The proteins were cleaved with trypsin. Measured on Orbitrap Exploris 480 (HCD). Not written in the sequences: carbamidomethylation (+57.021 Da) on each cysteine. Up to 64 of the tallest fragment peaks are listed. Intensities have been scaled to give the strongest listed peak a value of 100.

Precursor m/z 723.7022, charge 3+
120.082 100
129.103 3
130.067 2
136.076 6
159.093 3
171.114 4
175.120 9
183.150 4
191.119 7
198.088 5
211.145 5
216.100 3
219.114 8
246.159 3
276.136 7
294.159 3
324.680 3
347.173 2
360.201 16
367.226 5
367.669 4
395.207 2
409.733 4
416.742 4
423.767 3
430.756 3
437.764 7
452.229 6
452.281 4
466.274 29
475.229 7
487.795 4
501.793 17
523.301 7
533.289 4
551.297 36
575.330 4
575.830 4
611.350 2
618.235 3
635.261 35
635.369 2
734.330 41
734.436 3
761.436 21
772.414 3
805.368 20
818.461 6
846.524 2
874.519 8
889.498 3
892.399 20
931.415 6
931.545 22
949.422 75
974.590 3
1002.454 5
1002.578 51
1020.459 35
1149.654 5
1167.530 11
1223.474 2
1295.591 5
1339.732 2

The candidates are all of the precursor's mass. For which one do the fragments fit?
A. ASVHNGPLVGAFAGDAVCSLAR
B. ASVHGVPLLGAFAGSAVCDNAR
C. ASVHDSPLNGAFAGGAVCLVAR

B (ASVHGVPLLGAFAGSAVCDNAR). The number of matched b and y ions is 3 for A, 26 for B and 3 for C.

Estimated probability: 0.99
Marked peaks:
120.082,Imm-F
171.114,internal LG
175.120,y1+
183.150,internal PL-CO
191.119,internal AF-CO
198.088,internal AGS-H2O
211.145,internal PL
216.100,internal AGS
219.114,internal AF
246.159,y2+
276.136,internal GAF
294.159,internal VHG
324.680,b7++
347.173,internal GAFA
360.201,y3+
367.669,y6++
395.207,b4+
437.764,b9++
452.229,b5+
466.274,b10++
475.229,y4+
501.793,b11++
523.301,a6+
533.289,b6-H2O+
551.297,b6+
575.330,b12++
575.830,b12++ isotope
618.235,y5-NH3+
635.261,y5+
734.330,y6+
761.436,b8+
805.368,y7+
846.524,a9+
874.519,b9+
892.399,y8+
931.415,y9-H2O+
931.545,b10+
949.422,y9+
974.590,a11+
1002.454,y10-H2O+
1002.578,b11+
1020.459,y10+
1149.654,b12+
1167.530,y11+
1295.591,y13+